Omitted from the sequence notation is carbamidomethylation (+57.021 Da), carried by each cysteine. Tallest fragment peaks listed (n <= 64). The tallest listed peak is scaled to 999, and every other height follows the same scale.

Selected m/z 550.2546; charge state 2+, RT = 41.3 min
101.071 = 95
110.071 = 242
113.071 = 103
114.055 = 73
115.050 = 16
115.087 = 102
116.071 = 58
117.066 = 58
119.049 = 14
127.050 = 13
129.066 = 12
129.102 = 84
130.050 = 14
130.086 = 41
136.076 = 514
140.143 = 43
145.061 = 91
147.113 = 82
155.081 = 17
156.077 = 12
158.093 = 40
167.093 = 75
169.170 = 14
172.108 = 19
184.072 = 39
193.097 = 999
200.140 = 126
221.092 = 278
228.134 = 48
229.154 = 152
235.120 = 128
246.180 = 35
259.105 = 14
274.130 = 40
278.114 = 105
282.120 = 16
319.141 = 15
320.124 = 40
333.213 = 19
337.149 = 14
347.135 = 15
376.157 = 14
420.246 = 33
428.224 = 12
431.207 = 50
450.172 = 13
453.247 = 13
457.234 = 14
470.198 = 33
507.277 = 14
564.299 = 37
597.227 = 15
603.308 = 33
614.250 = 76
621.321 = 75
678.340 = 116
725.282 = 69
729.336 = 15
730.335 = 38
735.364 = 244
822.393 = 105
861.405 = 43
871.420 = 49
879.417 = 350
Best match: GYGSGGGGSSSVK
Reliability: 0.99
PTMs: none
Mass error: +0.4 ppm
Explained intensity: 67%
Backbone bonds with an ion: 11 of 12
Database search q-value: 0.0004
Taxon: Homo sapiens
Measured neutral mass: 1098.495 Da
Termini: one end was not made by the enzyme
Residues the ladder does not order: G1-Y2
Matched peaks: [(115.050, "internal GG"), (117.066, "internal GS-CO"), (127.050, "internal GS-H2O"), (129.102, "y1-H2O"), (130.086, "y1-NH3"), (136.076, "imm(Y)"), (145.061, "internal GS"), (147.113, "y1"), (193.097, "a2"), (221.092, "b2"), (229.154, "y2-NH3"), (246.180, "y2"), (259.105, "internal GSGG"), (278.114, "b3"), (333.213, "y3"), (347.135, "b4-H2O"), (420.246, "y4"), (431.207, "y11-H2O^2"), (507.277, "y5"), (564.299, "y6"), (603.308, "y7-H2O"), (621.321, "y7"), (678.340, "y8"), (735.364, "y9"), (822.393, "y10"), (861.405, "y11-H2O"), (879.417, "y11")]

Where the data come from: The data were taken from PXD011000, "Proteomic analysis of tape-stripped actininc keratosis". Biological source: Homo sapiens. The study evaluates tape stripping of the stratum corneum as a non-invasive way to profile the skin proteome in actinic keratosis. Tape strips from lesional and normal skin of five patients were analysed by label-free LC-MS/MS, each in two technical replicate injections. Recorded for this sample: material: skin stratum corneum (tape strip); clinical group: normal skin. Protease for the digest: trypsin. Spectra were recorded on Q Exactive using HCD fragmentation.